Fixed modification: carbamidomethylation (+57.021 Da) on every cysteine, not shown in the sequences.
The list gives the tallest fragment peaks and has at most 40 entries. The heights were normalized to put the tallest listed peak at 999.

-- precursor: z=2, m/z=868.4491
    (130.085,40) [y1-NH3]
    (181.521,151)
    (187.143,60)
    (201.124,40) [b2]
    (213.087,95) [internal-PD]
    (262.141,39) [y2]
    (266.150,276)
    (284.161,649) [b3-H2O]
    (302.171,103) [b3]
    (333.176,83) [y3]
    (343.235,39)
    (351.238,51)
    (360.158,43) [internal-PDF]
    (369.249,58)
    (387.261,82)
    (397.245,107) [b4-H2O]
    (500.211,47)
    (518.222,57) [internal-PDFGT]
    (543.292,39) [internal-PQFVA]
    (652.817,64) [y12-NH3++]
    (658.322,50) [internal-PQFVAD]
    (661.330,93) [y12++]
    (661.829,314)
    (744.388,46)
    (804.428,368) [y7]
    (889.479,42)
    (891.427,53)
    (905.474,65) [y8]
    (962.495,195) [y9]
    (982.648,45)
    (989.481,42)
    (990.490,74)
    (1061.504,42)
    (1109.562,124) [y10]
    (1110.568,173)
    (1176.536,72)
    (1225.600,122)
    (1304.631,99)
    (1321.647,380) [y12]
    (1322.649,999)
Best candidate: LSTLPDFGTPQFVADK (prob. 99%)
Mods: none
Formula: C80H122N18O25
Monoisotopic mass: 1734.8829 Da
Intensity explained: 48%
Protein match: PsbP domain-containing protein 2 (KIW84_051923, A0A9D5ABA6)
Protein positions: 132-147
Order not shown by the fragments: L1-S2, P5-D6, P10-V13, D15-K16

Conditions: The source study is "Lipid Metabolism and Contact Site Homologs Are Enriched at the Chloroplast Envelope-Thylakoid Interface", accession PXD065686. The sample was prepared from Lathyrus oleraceus. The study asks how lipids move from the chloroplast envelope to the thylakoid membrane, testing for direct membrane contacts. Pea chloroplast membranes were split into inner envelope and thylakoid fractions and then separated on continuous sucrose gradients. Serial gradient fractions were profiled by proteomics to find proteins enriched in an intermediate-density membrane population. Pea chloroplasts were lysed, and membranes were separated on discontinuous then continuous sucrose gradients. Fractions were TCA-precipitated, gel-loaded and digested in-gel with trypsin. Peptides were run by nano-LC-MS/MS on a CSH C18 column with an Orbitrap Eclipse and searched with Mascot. Recorded for this sample: material: chloroplast membrane fraction; extract: sucrose gradient membrane fraction, in-gel tryptic digest. The proteins underwent trypsin digestion. Note that the instrument was Orbitrap Eclipse.